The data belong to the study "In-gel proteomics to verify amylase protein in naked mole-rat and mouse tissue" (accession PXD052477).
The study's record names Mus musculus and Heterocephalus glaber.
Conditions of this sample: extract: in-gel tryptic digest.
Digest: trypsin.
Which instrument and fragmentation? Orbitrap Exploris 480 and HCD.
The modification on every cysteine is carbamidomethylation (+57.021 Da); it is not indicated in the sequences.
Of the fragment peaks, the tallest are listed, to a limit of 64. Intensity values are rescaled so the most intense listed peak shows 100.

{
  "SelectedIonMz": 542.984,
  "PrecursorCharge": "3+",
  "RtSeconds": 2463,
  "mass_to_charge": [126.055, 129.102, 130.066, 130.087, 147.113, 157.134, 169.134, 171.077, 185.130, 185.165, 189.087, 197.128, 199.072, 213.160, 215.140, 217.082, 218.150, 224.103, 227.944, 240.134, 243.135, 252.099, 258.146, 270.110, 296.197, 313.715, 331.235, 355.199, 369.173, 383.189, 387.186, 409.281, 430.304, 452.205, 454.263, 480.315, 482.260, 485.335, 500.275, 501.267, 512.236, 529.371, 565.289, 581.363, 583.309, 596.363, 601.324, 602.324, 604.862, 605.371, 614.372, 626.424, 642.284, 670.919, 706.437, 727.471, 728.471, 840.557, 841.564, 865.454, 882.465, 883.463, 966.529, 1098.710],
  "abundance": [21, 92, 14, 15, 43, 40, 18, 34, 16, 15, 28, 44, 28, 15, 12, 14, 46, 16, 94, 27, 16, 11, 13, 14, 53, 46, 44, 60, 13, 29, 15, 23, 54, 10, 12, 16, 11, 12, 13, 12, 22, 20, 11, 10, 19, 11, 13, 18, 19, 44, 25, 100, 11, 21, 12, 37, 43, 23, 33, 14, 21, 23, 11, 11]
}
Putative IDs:
  ESAIEEKLTPVVLAK	firm
Modified residues: none; Molecular formula: C73H127N17O24; Calculated monoisotopic mass: 1625.9240 Da; Bonds covered: 9 of 14; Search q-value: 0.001
Peak assignments:
  129.102 y1-H2O
  130.087 y1-NH3
  147.113 y1
  189.087 a2
  199.072 b2-H2O
  217.082 b2
  218.150 y2
  270.110 b3-H2O
  296.197 internal PVV
  313.715 y6++
  331.235 y3
  383.189 b4-H2O
  387.186 internal EEK
  409.281 internal PVVL
  430.304 y4
  480.315 internal PVVLA
  500.275 internal IEEK
  501.267 b9++
  512.236 b5-H2O
  529.371 y5
  604.862 y11-H2O++
  626.424 y6
  727.471 y7
  840.557 y8
  882.465 b8-H2O
  883.463 b8-H2O M+1